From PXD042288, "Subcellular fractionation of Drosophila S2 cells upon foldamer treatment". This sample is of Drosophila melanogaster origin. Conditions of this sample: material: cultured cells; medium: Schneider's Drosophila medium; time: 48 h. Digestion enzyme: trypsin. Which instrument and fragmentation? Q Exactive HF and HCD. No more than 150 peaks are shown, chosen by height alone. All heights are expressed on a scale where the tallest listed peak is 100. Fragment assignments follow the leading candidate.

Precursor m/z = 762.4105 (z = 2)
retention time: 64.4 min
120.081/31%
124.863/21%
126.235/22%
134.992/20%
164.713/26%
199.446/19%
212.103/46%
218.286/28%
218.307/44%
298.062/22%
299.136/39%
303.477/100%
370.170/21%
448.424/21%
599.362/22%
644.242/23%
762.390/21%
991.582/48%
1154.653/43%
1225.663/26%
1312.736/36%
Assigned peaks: 991.582 = y9; 1154.653 = y10; 1225.663 = y11; 1312.736 = y12; 212.103 = b2; 299.136 = b3; 370.170 = b4
Sequence: PNSAYGYLLDLLGK
How sure: 90%
Calculated mass: 1522.8031 Da; Error: +2.2 ppm; Share of listed intensity explained: 38%; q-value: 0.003; Observed mass: 1522.806 Da; Termini: one end was not made by the enzyme